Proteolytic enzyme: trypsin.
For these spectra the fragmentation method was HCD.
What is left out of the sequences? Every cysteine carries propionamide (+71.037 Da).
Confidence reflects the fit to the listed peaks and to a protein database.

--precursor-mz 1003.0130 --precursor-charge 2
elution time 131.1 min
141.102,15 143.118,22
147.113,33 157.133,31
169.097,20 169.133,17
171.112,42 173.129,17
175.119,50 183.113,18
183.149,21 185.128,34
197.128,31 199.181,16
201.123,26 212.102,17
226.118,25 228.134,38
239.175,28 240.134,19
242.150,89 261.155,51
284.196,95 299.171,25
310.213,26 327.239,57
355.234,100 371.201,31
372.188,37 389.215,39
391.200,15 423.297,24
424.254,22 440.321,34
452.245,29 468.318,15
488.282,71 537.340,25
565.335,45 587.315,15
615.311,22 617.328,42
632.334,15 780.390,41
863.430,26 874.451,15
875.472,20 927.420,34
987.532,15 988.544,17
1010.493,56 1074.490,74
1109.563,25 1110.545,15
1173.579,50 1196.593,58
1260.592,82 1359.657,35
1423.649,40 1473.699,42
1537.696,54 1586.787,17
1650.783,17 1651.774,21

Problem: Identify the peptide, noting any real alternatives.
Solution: LGLALNYSVFM[Oxidation]YEVQNK, very high

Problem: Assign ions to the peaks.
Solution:
| m/z | ion |
|---|---|
| 147.11 | y1 |
| 261.16 | y2 |
| 389.22 | y3 |
| 488.28 | y4 |
| 617.33 | y5 |
| 780.39 | y6 |
| 927.42 | y7 |
| 1074.49 | y8 |
| 1260.59 | y10 |
| 1423.65 | y11 |
| 1537.70 | y12 |
| 1650.78 | y13 |
| 171.11 | b2 |
| 284.20 | b3 |
| 355.23 | b4 |
| 468.32 | b5 |
| 371.20 | y3-H2O |
| 372.19 | y3-NH3 |
| 863.43 | y7-CH4SO |
| 1010.49 | y8-CH4SO |
| 1109.56 | y9-CH4SO |
| 1196.59 | y10-CH4SO |
| 1359.66 | y11-CH4SO |
| 1473.70 | y12-CH4SO |
| 1586.79 | y13-CH4SO |
| 565.34 | b6-NH3 |
| 143.12 | a2 |
| 327.24 | a4 |
| 440.32 | a5 |
| 157.13 | internal LA-CO |
| 185.13 | internal LA |
| 228.13 | internal LN |
| 242.15 | internal GLA |
| 299.17 | internal ALN |
| 391.20 | internal LNY |
| 1651.77 | y13 M+1 |

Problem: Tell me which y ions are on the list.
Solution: y1, y2, y3, y4, y5, y6, y7, y8, y10, y11, y12 and y13.